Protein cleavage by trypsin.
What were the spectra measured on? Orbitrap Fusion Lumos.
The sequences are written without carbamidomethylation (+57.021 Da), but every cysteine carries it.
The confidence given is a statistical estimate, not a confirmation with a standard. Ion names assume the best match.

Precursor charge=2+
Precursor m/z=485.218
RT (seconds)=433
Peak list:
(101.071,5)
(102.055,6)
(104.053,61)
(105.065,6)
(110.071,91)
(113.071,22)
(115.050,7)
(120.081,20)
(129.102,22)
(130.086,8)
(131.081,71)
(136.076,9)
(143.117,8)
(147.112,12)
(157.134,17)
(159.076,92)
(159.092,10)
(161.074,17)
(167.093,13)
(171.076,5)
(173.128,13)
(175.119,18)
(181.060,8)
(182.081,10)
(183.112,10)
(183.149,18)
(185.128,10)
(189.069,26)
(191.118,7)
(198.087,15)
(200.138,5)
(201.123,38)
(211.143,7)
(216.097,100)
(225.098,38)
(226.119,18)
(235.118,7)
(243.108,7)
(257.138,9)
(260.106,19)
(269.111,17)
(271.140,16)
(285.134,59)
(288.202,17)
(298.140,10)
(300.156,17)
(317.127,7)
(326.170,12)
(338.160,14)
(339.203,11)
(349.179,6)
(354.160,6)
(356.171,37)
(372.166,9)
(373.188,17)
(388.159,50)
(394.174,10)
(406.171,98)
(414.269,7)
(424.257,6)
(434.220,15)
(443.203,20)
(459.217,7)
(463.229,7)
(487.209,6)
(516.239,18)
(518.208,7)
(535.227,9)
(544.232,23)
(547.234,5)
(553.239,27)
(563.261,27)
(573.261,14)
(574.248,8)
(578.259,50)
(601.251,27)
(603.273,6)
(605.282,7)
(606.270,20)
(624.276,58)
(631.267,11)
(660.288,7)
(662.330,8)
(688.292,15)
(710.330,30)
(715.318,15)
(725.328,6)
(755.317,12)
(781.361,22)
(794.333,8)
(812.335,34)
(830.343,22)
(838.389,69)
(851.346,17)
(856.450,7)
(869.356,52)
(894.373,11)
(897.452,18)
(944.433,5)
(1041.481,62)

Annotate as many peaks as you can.
y1: 175.119
y3: 434.220
y4: 563.261
y5: 710.330
y6: 781.361
y7: 838.389
b2: 189.069
b3: 260.106
b5-H2O: 518.208
a2: 161.074
imm. E: 102.055
imm. M: 104.053
imm. F: 120.081

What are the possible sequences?
MGAFECVR
Certainty: 0.99

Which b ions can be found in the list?
b2 and b3.